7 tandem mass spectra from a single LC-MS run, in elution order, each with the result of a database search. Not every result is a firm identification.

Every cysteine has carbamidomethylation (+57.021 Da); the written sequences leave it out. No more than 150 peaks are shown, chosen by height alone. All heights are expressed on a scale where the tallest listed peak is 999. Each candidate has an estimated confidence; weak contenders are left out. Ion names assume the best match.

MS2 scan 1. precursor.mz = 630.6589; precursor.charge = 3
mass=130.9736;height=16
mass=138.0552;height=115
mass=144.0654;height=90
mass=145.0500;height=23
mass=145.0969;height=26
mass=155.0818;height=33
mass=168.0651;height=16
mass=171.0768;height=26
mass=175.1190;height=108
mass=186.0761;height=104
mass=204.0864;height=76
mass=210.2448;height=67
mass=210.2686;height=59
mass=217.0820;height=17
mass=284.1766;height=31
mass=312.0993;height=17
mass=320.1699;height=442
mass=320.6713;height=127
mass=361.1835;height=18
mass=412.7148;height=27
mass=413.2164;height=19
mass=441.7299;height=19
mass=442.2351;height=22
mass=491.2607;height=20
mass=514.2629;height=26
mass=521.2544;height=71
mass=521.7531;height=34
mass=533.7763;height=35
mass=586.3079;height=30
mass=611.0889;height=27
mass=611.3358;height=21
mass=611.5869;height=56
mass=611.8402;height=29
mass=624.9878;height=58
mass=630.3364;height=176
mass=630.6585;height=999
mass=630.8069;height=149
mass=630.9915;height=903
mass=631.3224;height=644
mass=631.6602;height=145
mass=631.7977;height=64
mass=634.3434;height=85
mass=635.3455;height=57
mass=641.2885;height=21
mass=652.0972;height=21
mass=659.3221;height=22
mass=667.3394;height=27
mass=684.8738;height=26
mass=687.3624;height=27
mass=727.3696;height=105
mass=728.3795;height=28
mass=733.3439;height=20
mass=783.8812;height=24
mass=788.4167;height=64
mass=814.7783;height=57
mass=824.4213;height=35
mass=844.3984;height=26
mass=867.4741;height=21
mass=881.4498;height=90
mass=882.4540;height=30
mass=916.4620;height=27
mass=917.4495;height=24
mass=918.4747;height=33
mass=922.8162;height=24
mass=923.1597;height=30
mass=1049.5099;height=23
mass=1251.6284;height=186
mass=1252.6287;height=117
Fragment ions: [(155.0818, "int GP"), (171.0768, "int P(ox)G"), (175.1190, "y1"), (320.1699, "b6++"), (320.6713, "b6++ M+1"), (361.1835, "y3"), (412.7148, "y8++"), (413.2164, "y8++ M+1"), (442.2351, "y4-H2O"), (533.7763, "b11++"), (624.9878, "parent-NH3+++"), (630.6585, "parent+++"), (630.9915, "parent+++ M+1"), (631.3224, "parent+++ M+2"), (631.6602, "parent+++ M+3"), (667.3394, "b14++"), (727.3696, "y7"), (728.3795, "y7 M+1"), (824.4213, "y8"), (881.4498, "y9"), (882.4540, "y9 M+1"), (1049.5099, "b11-NH3"), (1251.6284, "y13"), (1252.6287, "y13 M+1")]
Peptide call: RGPRGDP(ox)GTVGPP(ox)GPVGER
Certainty: unlikely, 35%
Alternative assignments: n/a

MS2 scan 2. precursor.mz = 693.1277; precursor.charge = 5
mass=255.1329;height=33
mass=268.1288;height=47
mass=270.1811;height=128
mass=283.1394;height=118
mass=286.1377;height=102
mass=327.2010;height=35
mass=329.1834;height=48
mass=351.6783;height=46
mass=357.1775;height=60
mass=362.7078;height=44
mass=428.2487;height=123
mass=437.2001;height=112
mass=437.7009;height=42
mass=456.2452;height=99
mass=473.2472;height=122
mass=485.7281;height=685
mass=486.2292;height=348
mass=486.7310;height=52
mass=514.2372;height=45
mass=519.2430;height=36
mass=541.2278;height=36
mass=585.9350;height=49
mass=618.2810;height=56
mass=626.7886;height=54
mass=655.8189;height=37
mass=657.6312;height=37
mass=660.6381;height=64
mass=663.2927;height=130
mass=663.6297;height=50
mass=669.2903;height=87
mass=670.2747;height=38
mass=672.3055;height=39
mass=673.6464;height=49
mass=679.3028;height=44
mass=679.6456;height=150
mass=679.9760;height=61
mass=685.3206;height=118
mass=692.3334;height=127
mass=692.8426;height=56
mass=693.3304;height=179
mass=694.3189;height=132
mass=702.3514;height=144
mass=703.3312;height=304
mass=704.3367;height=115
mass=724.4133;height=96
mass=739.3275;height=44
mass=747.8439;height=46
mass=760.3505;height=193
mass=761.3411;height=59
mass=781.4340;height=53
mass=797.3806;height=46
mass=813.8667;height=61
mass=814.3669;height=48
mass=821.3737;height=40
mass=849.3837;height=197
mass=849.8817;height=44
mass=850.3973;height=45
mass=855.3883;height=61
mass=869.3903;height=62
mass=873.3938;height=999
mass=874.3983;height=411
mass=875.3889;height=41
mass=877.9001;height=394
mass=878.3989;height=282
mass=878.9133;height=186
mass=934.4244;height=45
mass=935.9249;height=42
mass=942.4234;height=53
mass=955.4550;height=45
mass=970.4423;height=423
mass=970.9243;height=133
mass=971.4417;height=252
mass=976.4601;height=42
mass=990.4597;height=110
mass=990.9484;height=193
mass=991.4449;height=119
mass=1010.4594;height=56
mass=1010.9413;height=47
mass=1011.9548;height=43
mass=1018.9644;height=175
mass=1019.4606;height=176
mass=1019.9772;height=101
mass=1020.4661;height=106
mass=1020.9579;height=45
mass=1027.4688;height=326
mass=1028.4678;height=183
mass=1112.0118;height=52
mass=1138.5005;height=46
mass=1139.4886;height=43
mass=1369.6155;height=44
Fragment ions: [(268.1288, "int P(ox)GP"), (270.1811, "b3"), (283.1394, "int GPQ"), (286.1377, "int VGE"), (327.2010, "b4"), (428.2487, "a5"), (437.2001, "y9++"), (437.7009, "y9++ M+1"), (456.2452, "b5"), (485.7281, "y10++"), (486.2292, "y10++ M+1"), (486.7310, "y10++ M+2"), (514.2372, "y11++"), (519.2430, "y5"), (541.2278, "int P(ox)GPSGE"), (618.2810, "y13-NH3++"), (626.7886, "y13++"), (685.3206, "y7-H2O"), (703.3312, "y7"), (704.3367, "y7 M+1"), (760.3505, "y8"), (855.3883, "y9-H2O"), (873.3938, "y9"), (874.3983, "y9 M+1"), (875.3889, "y19-NH3++"), (970.4423, "y10"), (971.4417, "y10 M+1"), (976.4601, "y21++"), (1010.4594, "y11-NH3"), (1027.4688, "y11"), (1028.4678, "y11 M+1"), (1138.5005, "y12-NH3")]
Peptide call: GLVGEP(ox)GPAGSKGESGNKGEP(ox)GSAGPQGPP(ox)GPSGEEGK
Certainty: unlikely, 30%
Alternative assignments: n/a

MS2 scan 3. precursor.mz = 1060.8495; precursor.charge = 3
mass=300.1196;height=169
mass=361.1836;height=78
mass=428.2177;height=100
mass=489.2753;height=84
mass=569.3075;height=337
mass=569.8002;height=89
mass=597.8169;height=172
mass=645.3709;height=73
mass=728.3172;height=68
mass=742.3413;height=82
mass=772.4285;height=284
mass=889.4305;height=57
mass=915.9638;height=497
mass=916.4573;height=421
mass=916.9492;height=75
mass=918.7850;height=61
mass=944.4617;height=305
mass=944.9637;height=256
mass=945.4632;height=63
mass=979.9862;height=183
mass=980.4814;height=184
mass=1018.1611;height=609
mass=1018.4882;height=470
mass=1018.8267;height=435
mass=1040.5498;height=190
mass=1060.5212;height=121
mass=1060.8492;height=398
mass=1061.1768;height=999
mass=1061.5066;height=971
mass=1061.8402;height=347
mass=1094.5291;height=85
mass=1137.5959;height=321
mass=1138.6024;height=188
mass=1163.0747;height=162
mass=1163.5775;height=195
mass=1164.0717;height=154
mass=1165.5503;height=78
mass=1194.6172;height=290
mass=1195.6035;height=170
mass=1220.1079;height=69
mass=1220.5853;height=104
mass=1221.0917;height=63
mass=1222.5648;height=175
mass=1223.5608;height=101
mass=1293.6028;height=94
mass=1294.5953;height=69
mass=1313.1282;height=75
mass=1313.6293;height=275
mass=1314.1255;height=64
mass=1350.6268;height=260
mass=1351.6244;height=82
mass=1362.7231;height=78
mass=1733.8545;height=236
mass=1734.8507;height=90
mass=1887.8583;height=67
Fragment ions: [(300.1196, "int P(ox)GE"), (361.1836, "y3"), (489.2753, "y4"), (569.3075, "y11++"), (597.8169, "y12++"), (645.3709, "y6"), (742.3413, "b8"), (915.9638, "y20++"), (916.4573, "y20++ M+1"), (944.4617, "y21++"), (944.9637, "y21++ M+1"), (945.4632, "y21++ M+2"), (979.9862, "y22++"), (980.4814, "y33+++"), (1018.1611, "y34+++"), (1018.4882, "y34+++ M+1"), (1018.8267, "y34+++ M+2"), (1040.5498, "y10"), (1060.8492, "parent+++"), (1061.1768, "parent+++ M+1"), (1061.5066, "parent+++ M+2"), (1061.8402, "parent+++ M+3"), (1137.5959, "y11"), (1138.6024, "y11 M+1"), (1163.0747, "y26++"), (1163.5775, "y26++ M+1"), (1164.0717, "y26++ M+2"), (1194.6172, "y12"), (1220.1079, "y28++"), (1222.5648, "b14"), (1223.5608, "b14 M+1"), (1293.6028, "b15"), (1294.5953, "b15 M+1"), (1313.1282, "y30++"), (1350.6268, "b16"), (1351.6244, "b16 M+1"), (1362.7231, "y14"), (1733.8545, "y19"), (1734.8507, "y19 M+1")]
Peptide call: GAP(ox)GEKGEGGPP(ox)GVAGPP(ox)GGSGPAGPP(ox)GPQGVKGER
Certainty: unlikely, 35%
Alternative assignments: n/a

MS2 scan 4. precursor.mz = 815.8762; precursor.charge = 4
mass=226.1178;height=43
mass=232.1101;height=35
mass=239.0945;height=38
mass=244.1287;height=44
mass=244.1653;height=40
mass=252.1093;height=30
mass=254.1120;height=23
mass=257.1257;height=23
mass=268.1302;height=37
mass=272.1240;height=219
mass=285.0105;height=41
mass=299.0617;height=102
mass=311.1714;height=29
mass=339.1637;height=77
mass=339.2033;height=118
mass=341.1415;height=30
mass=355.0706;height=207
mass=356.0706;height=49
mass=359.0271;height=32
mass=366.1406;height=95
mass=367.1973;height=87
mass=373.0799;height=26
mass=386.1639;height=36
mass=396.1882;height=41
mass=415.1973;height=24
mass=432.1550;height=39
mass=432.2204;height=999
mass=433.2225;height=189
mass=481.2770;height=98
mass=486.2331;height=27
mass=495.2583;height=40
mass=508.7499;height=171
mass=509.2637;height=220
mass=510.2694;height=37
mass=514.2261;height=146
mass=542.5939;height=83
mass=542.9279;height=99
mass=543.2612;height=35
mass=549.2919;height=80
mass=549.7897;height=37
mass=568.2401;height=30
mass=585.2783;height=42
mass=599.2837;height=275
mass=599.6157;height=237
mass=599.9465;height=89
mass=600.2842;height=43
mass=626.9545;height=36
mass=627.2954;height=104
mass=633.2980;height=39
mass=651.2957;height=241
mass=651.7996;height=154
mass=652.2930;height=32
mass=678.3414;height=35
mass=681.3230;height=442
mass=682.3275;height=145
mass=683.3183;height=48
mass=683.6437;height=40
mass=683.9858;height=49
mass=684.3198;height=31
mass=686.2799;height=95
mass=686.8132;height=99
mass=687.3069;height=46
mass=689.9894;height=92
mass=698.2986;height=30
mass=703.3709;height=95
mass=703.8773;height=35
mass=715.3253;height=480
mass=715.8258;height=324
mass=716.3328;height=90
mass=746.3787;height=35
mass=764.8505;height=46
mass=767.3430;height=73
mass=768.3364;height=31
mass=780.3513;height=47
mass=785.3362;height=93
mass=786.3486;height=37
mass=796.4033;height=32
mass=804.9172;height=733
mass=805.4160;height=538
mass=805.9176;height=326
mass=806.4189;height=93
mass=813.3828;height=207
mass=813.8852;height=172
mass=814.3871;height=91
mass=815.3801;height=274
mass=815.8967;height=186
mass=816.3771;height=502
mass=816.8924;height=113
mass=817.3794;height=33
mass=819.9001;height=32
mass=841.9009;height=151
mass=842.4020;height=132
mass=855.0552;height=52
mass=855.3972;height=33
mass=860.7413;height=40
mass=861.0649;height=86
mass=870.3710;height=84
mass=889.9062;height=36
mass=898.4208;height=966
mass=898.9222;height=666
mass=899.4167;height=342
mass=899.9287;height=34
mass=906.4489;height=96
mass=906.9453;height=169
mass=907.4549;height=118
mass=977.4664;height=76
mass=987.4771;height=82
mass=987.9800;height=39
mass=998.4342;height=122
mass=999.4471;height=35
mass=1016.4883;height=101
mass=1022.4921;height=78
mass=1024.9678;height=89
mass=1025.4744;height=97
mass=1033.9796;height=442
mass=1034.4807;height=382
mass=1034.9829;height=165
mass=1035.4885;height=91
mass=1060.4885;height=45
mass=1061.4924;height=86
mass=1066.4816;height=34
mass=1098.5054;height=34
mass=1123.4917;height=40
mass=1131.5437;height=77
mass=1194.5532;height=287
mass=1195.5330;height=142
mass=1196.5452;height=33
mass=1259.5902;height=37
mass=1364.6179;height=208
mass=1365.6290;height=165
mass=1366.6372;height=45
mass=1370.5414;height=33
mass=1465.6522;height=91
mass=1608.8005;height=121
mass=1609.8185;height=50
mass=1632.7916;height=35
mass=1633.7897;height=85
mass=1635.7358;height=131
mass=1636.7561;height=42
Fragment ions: [(226.1178, "int GPA"), (254.1120, "int P(ox)GT-H2O"), (257.1257, "int QGA"), (268.1302, "int P(ox)GP"), (272.1240, "int P(ox)GT"), (311.1714, "int GPVG"), (339.2033, "int PAGL"), (367.1973, "int P(ox)GPV"), (396.1882, "int P(ox)GPAG"), (415.1973, "y4-NH3"), (432.2204, "y4"), (433.2225, "y4 M+1"), (495.2583, "int P(ox)GPVGA"), (508.7499, "y10++"), (514.2261, "int P(ox)GSQGA"), (542.5939, "y17+++"), (542.9279, "y17+++ M+1"), (543.2612, "y17+++ M+2"), (568.2401, "b7"), (599.2837, "y19+++"), (599.6157, "y19+++ M+1"), (599.9465, "y19+++ M+2"), (600.2842, "y19+++ M+3"), (651.2957, "y13++"), (651.7996, "y13++ M+1"), (681.3230, "b8"), (682.3275, "b8 M+1"), (686.8132, "y14++"), (715.3253, "y15++"), (715.8258, "y15++ M+1"), (716.3328, "y15++ M+2"), (764.8505, "y16++"), (813.3828, "y17++"), (813.8852, "y17++ M+1"), (814.3871, "y17++ M+2"), (841.9009, "y18++"), (842.4020, "y18++ M+1"), (860.7413, "y28+++"), (889.9062, "y19-NH3++"), (898.4208, "y19++"), (898.9222, "y19++ M+1"), (899.4167, "y19++ M+2"), (977.4664, "y21++"), (1016.4883, "y10"), (1024.9678, "y22-H2O++"), (1025.4744, "y22-H2O++ M+1"), (1033.9796, "y22++"), (1034.4807, "y22++ M+1"), (1034.9829, "y22++ M+2"), (1035.4885, "y22++ M+3"), (1060.4885, "y23-H2O++"), (1066.4816, "b12"), (1123.4917, "b13"), (1194.5532, "b14"), (1364.6179, "b16"), (1365.6290, "b16 M+1"), (1366.6372, "b16 M+2"), (1465.6522, "b17"), (1635.7358, "b19")]
Peptide call: GDP(ox)GPAGLP(ox)GSQGAP(ox)GTP(ox)GPVGAP(ox)GDAGQRGDP(ox)GSR
Certainty: unlikely, 35%
Alternative assignments: n/a

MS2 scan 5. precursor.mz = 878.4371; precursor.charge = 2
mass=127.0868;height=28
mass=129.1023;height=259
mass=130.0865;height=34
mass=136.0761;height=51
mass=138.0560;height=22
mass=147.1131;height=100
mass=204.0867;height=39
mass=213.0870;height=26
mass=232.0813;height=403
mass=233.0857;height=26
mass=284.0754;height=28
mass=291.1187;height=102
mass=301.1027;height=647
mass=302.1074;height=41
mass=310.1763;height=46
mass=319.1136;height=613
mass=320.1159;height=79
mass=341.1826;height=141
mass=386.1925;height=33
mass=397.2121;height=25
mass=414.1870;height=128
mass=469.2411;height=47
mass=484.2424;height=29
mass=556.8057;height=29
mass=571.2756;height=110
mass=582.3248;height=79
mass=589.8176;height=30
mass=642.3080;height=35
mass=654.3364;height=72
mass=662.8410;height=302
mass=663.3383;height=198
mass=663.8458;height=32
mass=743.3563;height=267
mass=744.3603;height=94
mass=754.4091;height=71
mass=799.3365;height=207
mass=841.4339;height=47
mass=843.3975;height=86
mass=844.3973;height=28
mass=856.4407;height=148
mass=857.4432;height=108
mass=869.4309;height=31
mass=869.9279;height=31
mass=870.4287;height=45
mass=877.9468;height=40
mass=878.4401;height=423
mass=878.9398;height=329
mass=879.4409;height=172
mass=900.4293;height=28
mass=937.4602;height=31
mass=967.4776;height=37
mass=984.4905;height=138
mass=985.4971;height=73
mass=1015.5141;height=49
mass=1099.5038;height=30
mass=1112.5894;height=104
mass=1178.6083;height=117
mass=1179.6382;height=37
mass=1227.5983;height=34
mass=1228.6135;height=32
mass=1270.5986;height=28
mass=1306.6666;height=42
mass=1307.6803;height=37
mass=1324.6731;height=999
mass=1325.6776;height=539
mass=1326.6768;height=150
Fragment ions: [(129.1023, "y1-H2O"), (130.0865, "y1-NH3"), (136.0761, "imm(Y)"), (147.1131, "y1"), (213.0870, "int PD"), (310.1763, "y2"), (341.1826, "int PDK"), (397.2121, "y3"), (469.2411, "int PDKQ"), (484.2424, "y4"), (556.8057, "y10++"), (571.2756, "y5"), (582.3248, "int PDKQI"), (642.3080, "y6"), (654.3364, "y12-NH3++"), (662.8410, "y12++"), (663.3383, "y12++ M+1"), (663.8458, "y12++ M+2"), (743.3563, "y7"), (744.3603, "y7 M+1"), (856.4407, "y8"), (857.4432, "y8 M+1"), (967.4776, "y9-NH3"), (984.4905, "y9"), (985.4971, "y9 M+1"), (1112.5894, "y10"), (1227.5983, "y11"), (1306.6666, "y12-H2O"), (1307.6803, "y12-H2O M+1"), (1324.6731, "y12"), (1325.6776, "y12 M+1"), (1326.6768, "y12 M+2")]
Peptide call: NN(deam)SIPDKQITASSSYK with an M+2 precursor
Certainty: possible, 45%
Alternative assignments: N(deam)NSIPDKQITASSSYK with an M+2 precursor (possible, 45%)

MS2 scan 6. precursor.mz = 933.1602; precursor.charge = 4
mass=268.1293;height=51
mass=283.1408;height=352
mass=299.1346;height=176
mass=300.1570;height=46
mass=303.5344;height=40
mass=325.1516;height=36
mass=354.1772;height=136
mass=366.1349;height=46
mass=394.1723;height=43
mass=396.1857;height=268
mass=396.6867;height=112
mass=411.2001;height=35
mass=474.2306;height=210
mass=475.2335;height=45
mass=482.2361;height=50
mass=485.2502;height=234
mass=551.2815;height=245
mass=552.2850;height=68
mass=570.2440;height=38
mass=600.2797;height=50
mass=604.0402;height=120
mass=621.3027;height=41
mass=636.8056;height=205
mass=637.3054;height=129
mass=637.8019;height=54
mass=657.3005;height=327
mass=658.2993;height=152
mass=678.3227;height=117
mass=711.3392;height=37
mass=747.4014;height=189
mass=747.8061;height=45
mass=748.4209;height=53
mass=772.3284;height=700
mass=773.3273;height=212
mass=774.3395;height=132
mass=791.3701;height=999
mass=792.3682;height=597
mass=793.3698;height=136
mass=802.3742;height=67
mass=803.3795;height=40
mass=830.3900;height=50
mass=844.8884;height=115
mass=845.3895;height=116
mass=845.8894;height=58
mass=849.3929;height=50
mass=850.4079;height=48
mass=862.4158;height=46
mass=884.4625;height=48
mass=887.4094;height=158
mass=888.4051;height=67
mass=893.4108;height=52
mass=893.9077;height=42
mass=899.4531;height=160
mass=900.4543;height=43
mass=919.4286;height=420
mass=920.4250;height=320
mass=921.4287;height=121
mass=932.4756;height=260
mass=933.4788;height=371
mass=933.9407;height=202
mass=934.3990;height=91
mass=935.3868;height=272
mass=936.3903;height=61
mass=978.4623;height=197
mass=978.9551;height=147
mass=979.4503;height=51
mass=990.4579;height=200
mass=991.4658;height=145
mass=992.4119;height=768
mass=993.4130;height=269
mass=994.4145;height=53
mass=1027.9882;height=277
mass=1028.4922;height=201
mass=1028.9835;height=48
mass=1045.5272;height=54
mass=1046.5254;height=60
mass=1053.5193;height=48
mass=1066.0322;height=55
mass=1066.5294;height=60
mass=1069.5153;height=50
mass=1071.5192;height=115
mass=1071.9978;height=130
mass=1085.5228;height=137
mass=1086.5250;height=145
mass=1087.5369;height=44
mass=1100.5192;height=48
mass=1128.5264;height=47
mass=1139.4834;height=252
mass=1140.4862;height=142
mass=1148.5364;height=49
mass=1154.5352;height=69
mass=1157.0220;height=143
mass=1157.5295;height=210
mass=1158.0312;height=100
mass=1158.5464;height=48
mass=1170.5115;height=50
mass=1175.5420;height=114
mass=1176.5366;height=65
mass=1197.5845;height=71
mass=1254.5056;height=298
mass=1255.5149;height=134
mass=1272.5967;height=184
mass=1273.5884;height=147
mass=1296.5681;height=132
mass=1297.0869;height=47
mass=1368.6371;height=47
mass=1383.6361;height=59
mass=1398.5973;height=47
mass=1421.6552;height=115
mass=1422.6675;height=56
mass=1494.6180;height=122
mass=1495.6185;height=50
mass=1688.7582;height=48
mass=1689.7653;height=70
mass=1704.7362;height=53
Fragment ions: [(268.1293, "int GPP(ox)"), (283.1408, "b3"), (325.1516, "int GPP(ox)G"), (354.1772, "int QGPA"), (485.2502, "y3"), (570.2440, "y9++"), (600.2797, "y4"), (657.3005, "y5"), (658.2993, "y5 M+1"), (711.3392, "b16++"), (772.3284, "y6"), (773.3273, "y6 M+1"), (830.3900, "b9"), (844.8884, "b19++"), (845.3895, "b19++ M+1"), (845.8894, "b19++ M+2"), (887.4094, "b10"), (888.4051, "b10 M+1"), (893.4108, "b20++"), (893.9077, "b20++ M+1"), (935.3868, "y7"), (936.3903, "y7 M+1"), (978.4623, "b22++"), (992.4119, "y8"), (993.4130, "y8 M+1"), (994.4145, "y8 M+2"), (1027.9882, "b23++"), (1028.4922, "b23++ M+1"), (1071.5192, "b24++"), (1128.5264, "b26++"), (1139.4834, "y9"), (1140.4862, "y9 M+1"), (1148.5364, "b27-NH3++"), (1154.5352, "b13"), (1157.0220, "b27++"), (1157.5295, "b27++ M+1"), (1158.0312, "b27++ M+2"), (1254.5056, "y10"), (1255.5149, "y10 M+1"), (1421.6552, "b16"), (1422.6675, "b16 M+1"), (1688.7582, "b19"), (1689.7653, "b19 M+1")]
Peptide call: GPQGHQGPAGPP(ox)GP(ox)PGP(ox)PGPP(ox)GVSGGGYDFGYDGDFYR
Certainty: unlikely, 20%
Alternative assignments: GPQGHQGPAGP(ox)PGPP(ox)GP(ox)PGPP(ox)GVSGGGYDFGYDGDFYR (unlikely, 20%); GPQGHQGPAGP(ox)PGP(ox)PGPP(ox)GPP(ox)GVSGGGYDFGYDGDFYR (unlikely, 20%)
Too few site-determining ions to place the modification firmly.

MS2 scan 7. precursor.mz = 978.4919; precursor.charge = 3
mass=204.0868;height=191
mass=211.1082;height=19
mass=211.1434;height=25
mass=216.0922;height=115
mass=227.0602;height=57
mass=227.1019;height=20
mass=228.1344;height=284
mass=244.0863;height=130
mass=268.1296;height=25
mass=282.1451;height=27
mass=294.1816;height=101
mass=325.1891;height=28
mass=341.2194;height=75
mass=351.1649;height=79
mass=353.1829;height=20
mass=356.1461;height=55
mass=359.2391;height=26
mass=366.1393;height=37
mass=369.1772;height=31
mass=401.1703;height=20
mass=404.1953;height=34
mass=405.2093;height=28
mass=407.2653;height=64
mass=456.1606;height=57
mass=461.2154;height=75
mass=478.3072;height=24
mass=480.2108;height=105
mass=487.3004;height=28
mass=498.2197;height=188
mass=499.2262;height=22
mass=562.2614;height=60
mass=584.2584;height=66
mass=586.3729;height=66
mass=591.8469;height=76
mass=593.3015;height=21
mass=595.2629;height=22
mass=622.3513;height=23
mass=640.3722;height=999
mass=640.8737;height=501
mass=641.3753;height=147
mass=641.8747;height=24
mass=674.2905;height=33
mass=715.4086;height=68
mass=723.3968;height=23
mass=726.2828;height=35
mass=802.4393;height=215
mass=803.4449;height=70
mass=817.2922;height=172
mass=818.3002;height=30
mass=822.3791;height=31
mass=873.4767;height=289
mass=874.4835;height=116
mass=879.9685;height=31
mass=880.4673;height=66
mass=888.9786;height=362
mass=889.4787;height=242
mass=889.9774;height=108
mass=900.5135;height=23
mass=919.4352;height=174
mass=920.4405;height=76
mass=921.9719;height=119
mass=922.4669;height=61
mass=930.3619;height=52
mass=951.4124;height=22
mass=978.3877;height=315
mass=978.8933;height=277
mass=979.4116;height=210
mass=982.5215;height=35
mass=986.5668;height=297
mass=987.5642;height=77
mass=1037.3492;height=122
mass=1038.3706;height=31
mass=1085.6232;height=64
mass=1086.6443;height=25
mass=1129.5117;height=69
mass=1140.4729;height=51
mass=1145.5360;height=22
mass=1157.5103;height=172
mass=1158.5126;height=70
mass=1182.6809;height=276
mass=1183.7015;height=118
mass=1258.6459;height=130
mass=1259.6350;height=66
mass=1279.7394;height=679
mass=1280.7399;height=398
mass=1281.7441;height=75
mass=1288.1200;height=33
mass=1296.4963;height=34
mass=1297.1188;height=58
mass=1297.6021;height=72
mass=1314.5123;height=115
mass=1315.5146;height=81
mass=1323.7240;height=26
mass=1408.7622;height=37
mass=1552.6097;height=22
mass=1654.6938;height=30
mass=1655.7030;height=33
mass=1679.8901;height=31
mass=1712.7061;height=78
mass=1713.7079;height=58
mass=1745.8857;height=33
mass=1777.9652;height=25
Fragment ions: [(211.1082, "b2-NH3"), (211.1434, "int LP"), (227.1019, "int EP"), (228.1344, "b2"), (268.1296, "int PP(ox)G"), (282.1451, "int PPS"), (294.1816, "int PPV"), (325.1891, "int NLP"), (341.2194, "b3"), (359.2391, "y3"), (369.1772, "int PP(ox)GT"), (407.2653, "int PPVL"), (487.3004, "y4"), (498.2197, "int PP(ox)GTE"), (499.2262, "int PP(ox)GTE M+1"), (586.3729, "y5"), (591.8469, "y11++"), (622.3513, "b6"), (640.3722, "y12++"), (640.8737, "y12++ M+1"), (641.3753, "y12++ M+2"), (641.8747, "y12++ M+3"), (715.4086, "y6"), (723.3968, "b7"), (802.4393, "y7"), (803.4449, "y7 M+1"), (873.4767, "y8"), (874.4835, "y8 M+1"), (879.9685, "y17-H2O++"), (880.4673, "y17-NH3++"), (888.9786, "y17++"), (889.4787, "y17++ M+1"), (889.9774, "y17++ M+2"), (986.5668, "y9"), (987.5642, "y9 M+1"), (1085.6232, "y10"), (1129.5117, "a11"), (1140.4729, "b11-NH3"), (1157.5103, "b11"), (1158.5126, "b11 M+1"), (1182.6809, "y11"), (1279.7394, "y12"), (1280.7399, "y12 M+1"), (1281.7441, "y12 M+2"), (1288.1200, "y25-H2O++"), (1297.1188, "y25++"), (1408.7622, "y13"), (1654.6938, "b16"), (1655.7030, "b16 M+1"), (1679.8901, "y16")]
Peptide call: INLPPSTGCGCPP(ox)GTEPPVLASEVQALR
Certainty: likely, 70%
Alternative assignments: n/a

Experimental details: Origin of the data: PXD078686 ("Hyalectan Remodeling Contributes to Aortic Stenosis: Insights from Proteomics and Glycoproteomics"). The sample comes from Homo sapiens. Enzyme used for proteolysis: trypsin. For these measurements the instrument was Q Exactive HF and fragmentation was done by HCD.